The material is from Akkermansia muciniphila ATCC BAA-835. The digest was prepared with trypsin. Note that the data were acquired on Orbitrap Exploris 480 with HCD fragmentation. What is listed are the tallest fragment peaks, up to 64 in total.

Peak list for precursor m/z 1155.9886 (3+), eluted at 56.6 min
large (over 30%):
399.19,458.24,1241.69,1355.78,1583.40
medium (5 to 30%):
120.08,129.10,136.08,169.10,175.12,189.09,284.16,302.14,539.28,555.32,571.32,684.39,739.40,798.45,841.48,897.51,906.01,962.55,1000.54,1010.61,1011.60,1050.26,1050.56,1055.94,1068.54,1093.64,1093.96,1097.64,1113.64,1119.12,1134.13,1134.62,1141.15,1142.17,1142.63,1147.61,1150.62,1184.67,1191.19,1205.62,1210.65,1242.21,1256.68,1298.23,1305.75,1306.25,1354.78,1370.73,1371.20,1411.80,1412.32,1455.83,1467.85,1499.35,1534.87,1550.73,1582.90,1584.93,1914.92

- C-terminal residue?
  It is arginine (R).

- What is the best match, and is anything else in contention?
  TSLPASSLVETVANKIKQMILSGSLVNILPGER
Estimated confidence: 98%

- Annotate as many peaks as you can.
  175.12 is y1 | 189.09 is b2 | 284.16 is b3-H2O | 458.24 is y4 | 539.28 is b6-H2O | 555.32 is internal PASSLV | 571.32 is y5 | 739.40 is b8-H2O | 798.45 is y7 | 897.51 is y8 | 1010.61 is y9 | 1068.54 is b11-H2O | 1097.64 is y10 | 1141.15 is y21++ | 1241.69 is y12 | 1256.68 is b13 | 1305.75 is y24++ | 1306.25 is y24++ isotope | 1354.78 is y13 | 1355.78 is y13 isotope | 1370.73 is b14 | 1411.80 is y26++ | 1467.85 is y14 | 1582.90 is y30++

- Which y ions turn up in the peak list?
  y1, y4, y5, y7, y8, y9, y10, y12, y13, y14, y21, y24, y26 and y30.

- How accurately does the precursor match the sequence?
  By calculation the m/z is 1155.9832, which means an error of +4.7 ppm.

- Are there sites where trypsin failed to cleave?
  Yes; the enzyme missed 2, after K15 and K17.

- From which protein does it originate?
  Regulatory protein GntR HTH (Amuc_1673, B2UM47), residues 2 to 34.